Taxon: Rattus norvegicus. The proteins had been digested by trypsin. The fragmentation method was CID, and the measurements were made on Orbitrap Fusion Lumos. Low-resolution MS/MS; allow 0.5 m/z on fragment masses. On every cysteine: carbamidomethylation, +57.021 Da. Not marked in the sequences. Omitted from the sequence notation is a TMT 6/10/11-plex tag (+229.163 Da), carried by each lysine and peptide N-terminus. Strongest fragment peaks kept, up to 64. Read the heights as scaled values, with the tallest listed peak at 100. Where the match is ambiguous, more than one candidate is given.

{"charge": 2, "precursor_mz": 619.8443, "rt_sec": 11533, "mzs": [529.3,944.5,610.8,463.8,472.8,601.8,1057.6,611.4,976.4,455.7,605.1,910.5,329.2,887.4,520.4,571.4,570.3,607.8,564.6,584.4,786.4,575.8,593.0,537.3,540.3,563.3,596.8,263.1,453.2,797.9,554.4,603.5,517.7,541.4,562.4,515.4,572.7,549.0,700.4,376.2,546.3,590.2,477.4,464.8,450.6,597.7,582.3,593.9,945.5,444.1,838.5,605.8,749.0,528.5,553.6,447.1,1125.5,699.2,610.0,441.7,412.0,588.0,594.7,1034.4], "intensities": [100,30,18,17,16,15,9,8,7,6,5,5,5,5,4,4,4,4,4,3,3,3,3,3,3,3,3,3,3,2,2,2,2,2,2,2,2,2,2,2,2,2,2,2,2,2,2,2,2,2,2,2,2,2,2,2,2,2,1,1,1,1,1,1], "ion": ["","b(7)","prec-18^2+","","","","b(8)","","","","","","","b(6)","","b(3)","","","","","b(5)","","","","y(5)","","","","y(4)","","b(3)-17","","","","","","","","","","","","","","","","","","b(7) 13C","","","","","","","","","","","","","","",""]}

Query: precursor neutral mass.
The neutral mass is 1237.674 Da, from (m/z − 1.00728) × 2.

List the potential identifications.
1) LLDQSTGLY, near certain, 99%

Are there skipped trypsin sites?
It has none.

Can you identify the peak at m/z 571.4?
What appears at m/z 571.4 is b(3), namely the first 3 residues (LLD), charge 1+.